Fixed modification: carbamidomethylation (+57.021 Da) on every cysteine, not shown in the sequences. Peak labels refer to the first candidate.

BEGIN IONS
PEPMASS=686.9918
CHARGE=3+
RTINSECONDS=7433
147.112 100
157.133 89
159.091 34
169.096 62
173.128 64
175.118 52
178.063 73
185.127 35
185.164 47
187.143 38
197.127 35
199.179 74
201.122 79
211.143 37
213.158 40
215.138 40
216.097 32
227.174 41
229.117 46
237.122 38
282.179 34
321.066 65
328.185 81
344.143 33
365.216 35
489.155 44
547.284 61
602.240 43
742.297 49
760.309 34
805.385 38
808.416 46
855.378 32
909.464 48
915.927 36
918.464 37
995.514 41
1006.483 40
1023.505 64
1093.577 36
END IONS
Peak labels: 147.112: y1+ +K, 365.216: y3+ +AF, 808.416: y7+, 909.464: y8+ +T, 1023.505: y9+ +N, 321.066: b2+ +CC, 489.155: b4+ +PA, 602.240: b5+ +I, 760.309: b7+ +GT, 1006.483: y9-NH3+, 742.297: b7-H2O+, 855.378: b8-H2O+, 282.179: internal PAI
Matches:
  CCPAIGTLYNTNTLDAFK [0.99]
Formula: C89H139N23O29S2
Theoretical neutral mass: 2057.9550 Da
Mass error: -0.7 ppm
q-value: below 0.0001
Source protein: Ubiquitin-like modifier-activating enzyme ATG7 (ATG7, A0A671VWB8)
Position in protein: 87-104
Measured neutral mass: 2057.954 Da

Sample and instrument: The material is from Sparus aurata. Conditions of this sample: material: skin mucus; treatment: hypoxia. Peptides were generated by digestion with trypsin. Source instrument: Q Exactive.